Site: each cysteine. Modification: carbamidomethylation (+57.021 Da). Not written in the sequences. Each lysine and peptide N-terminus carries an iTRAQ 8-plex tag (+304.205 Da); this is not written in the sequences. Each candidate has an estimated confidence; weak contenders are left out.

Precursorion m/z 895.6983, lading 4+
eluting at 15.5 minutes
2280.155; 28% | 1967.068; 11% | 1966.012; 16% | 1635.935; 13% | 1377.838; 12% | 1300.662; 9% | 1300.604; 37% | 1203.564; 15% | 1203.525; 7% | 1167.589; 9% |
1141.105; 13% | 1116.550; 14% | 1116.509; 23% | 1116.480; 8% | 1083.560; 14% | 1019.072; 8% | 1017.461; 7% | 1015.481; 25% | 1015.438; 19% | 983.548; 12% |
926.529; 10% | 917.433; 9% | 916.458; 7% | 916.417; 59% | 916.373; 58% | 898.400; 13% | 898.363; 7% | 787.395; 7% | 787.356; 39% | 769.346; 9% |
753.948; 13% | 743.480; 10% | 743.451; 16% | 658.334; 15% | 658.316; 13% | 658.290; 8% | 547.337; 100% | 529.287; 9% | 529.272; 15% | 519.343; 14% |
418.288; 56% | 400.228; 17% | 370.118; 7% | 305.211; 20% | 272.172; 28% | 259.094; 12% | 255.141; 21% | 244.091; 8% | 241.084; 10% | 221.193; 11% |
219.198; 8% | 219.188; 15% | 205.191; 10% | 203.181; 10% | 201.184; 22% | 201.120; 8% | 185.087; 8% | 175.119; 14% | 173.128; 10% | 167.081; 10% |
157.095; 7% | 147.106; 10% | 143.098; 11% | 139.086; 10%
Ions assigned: {"175.119": "y1", "272.172": "y2", "400.228": "y3", "529.272": "y4", "658.316": "y5", "787.356": "y6", "916.417": "y7", "1015.481": "y8", "1116.509": "y9", "1203.564": "y10", "1300.604": "y11", "418.288": "b1", "547.337": "b2", "743.451": "b4", "1377.838": "b7", "753.948": "b8²⁺", "1635.935": "b9", "983.548": "b12²⁺", "1083.560": "b14²⁺", "2280.155": "b15", "255.141": "y2-NH3", "769.346": "y6-H2O", "898.400": "y7-H2O", "519.343": "a2", "244.091": "int. QD", "259.094": "int. EE", "305.211": "cleaved tag"}
Best match: LEPVTTKEESQDAENPSTVEEEEQPR, probability 99%
PTMs: only the fixed ones
Formula: C136[13C]14H243N39[15N]2O59
Theoretical neutral mass: 3578.7685 Da
Mass error: -1.2 ppm
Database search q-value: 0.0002

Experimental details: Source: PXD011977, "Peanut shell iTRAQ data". Sample: Arachis hypogaea. Sample details: run type: fraction series; material: shell; extract: high-pH reversed-phase peptide fraction; itraq channels: mixed treatment conditions. The proteins were cleaved with trypsin. Instrument = TripleTOF 5600.